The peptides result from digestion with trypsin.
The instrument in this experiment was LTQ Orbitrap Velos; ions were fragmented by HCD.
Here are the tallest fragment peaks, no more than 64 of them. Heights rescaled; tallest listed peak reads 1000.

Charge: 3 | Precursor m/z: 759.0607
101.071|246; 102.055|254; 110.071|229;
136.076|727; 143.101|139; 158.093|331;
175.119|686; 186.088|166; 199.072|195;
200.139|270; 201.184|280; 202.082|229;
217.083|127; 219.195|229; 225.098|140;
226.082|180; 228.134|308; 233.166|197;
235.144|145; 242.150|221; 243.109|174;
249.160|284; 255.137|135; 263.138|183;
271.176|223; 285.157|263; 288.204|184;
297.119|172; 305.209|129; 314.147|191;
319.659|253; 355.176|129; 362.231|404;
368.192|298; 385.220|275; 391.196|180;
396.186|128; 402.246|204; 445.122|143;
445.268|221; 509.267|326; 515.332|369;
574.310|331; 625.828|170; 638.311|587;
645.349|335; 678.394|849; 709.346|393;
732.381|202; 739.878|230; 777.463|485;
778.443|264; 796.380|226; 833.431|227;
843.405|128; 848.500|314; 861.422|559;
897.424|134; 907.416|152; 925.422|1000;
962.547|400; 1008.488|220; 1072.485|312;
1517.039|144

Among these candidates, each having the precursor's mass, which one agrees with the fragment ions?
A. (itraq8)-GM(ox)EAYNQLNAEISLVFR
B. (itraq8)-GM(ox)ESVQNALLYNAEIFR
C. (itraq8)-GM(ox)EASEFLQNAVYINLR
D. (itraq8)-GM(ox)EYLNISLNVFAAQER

Choice C, (itraq8)-GM(ox)EASEFLQNAVYINLR. b and y ions matched to peaks: 6 for A, 4 for B, 15 for C and 5 for D.

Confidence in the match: very high, 99%
Peak annotations: 925.422 b6; 678.394 y5; 136.076 immonium Y; 175.119 y1; 638.311 b3; 861.422 b6-CH4SO; 777.463 y6; 362.231 b1; 962.547 y8; 709.346 b4; 515.332 y4; 645.349 b4-CH4SO; 158.093 y1-NH3; 574.310 b3-CH4SO; 509.267 b2; 848.500 y7; 1072.485 b7; 228.134 internal-IN; 385.220 y3-NH3; 200.139 internal-IN-CO; 285.157 internal-NAV; 102.055 immonium E; 101.071 immonium Q; 796.380 b5; 271.176 y2-NH3; 445.268 b2-CH4SO; 242.150 internal-LQ; 1008.488 b7-CH4SO; 402.246 y3; 732.381 b5-CH4SO; 199.072 internal-SE-H2O; 314.147 internal-QNA; 288.204 y2; 263.138 internal-VY; 391.196 internal-YIN; 243.109 internal-QN; 186.088 internal-NA; 907.416 b6-H2O; 235.144 internal-VY-CO; 897.424 a6; 305.209 whole tag; 217.083 internal-SE